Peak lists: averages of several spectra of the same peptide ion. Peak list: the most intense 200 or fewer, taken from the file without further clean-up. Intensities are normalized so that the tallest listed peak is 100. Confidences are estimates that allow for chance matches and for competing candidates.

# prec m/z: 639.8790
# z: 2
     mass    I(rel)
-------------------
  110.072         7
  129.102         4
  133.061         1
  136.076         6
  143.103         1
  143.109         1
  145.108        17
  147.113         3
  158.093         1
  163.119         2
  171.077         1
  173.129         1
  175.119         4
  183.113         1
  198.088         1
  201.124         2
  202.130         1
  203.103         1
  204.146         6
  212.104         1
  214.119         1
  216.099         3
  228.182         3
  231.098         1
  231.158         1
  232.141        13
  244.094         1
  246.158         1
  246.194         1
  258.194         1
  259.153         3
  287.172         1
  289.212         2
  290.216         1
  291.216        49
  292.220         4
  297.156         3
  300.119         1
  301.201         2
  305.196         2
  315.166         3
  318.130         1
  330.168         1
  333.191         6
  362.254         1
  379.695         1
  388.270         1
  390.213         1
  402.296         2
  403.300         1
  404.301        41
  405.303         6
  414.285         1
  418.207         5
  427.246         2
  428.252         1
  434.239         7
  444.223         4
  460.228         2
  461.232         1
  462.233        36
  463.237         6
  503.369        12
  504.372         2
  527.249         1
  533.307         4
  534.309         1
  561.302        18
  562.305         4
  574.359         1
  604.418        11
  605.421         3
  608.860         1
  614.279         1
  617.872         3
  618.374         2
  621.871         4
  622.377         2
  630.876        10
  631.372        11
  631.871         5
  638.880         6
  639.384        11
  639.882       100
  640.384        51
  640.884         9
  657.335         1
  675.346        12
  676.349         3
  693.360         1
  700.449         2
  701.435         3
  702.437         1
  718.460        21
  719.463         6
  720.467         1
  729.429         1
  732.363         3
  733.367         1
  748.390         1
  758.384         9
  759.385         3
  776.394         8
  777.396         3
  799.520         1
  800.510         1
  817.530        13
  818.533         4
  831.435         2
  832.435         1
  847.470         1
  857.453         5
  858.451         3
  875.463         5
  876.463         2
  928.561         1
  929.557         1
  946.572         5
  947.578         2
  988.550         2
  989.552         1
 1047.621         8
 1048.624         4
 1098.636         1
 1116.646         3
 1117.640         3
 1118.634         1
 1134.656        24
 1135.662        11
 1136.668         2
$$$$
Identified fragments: y(1) (291.22), y(2) (404.30), y(3) (503.37), y(4) (604.42), y(5) (718.46), y(6) (817.53), y(7) (946.57), y(8) (1047.62), b(1) (232.14), b(2) (333.19), b(3) (462.23), b(4) (561.30), b(5) (675.35), b(6) (776.39), b(7) (875.46), b(8) (988.55), y(5)-18 (700.45), y(5)-17 (701.44), y(6)-18 (799.52), y(6)-17 (800.51), y(7)-18 (928.56), b(3)-18 (444.22), b(5)-18 (657.34), b(6)-18 (758.38), b(7)-18 (857.45), a(1) (204.15), a(2) (305.20), a(3) (434.24), a(4) (533.31), a(6) (748.39), a(7) (847.47), precursor-18^2+ (630.88), precursor-17^2+ (631.37), precursor^2+ (639.88), internal-TV-28 (173.13), internal-TV-18 (183.11), internal-NT-18 (198.09), internal-TV (201.12), internal-TE-28 (203.10), internal-VN (214.12), internal-NT (216.10), internal-TE (231.10), internal-VNT-18 (297.16), internal-VNT (315.17), internal-TEV (330.17), internal-NTVL (428.25), whole tag (145.11), y(1) isotope (292.22), y(2) isotope (405.30), b(3) isotope (463.24), y(3) isotope (504.37), a(4) isotope (534.31), b(4) isotope (562.31), y(4) isotope (605.42), precursor-17^2+ isotope (631.87), precursor^2+ isotope (640.38), precursor^2+ 2nd isotope (640.88), b(5) isotope (676.35), y(5)-17 isotope (702.44), y(5) isotope (719.46), y(5) 2nd isotope (720.47), b(6)-18 isotope (759.39), b(6) isotope (777.40), y(6) isotope (818.53), b(7)-18 isotope (858.45), b(7) isotope (876.46), y(7)-18 isotope (929.56), y(7) isotope (947.58), b(8) isotope (989.55), y(8) isotope (1048.62)
Peptide candidates: {"[iTRAQ4plex]-STEVNTVLK[iTRAQ4plex]": 0.99}
Modifications: an iTRAQ 4-plex tag on the N-terminus and an iTRAQ 4-plex tag on K9; Elemental formula: C50[13C]6H99N13[15N]2O18; Explained intensity: 79%; Order taken from the database: none

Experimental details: Sample species: Plasmodium falciparum. Fragmentation mode: HCD.